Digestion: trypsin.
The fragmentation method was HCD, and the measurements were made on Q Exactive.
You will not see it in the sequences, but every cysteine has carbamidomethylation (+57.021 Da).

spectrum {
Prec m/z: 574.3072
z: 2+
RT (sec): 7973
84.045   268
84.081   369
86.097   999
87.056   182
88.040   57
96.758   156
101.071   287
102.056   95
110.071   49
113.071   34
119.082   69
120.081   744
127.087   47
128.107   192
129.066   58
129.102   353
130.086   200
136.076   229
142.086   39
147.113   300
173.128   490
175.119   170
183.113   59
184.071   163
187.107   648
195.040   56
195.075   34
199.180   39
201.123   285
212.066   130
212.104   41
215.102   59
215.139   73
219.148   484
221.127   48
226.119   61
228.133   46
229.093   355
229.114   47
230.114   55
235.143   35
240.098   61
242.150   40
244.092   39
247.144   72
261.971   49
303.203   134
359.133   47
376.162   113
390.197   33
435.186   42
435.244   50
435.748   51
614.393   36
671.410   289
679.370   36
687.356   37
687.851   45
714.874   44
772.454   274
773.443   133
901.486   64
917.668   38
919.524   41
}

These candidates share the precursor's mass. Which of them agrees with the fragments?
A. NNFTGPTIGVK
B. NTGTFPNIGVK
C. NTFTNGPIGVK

A, peptide NNFTGPTIGVK.

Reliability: 99%
Fragment ions:
ion	m/z
y1+	147.113
y3+	303.203
y6+	614.393
y7+	671.410
y8+	772.454
y9+	919.524
b2+	229.093
b3+	376.162
y1-H2O+	129.102
y1-NH3+	130.086
b2-NH3+	212.066
b3-NH3+	359.133
a1+	87.056
imm. K-NH3	84.081
imm. L/I	86.097
imm. F	120.081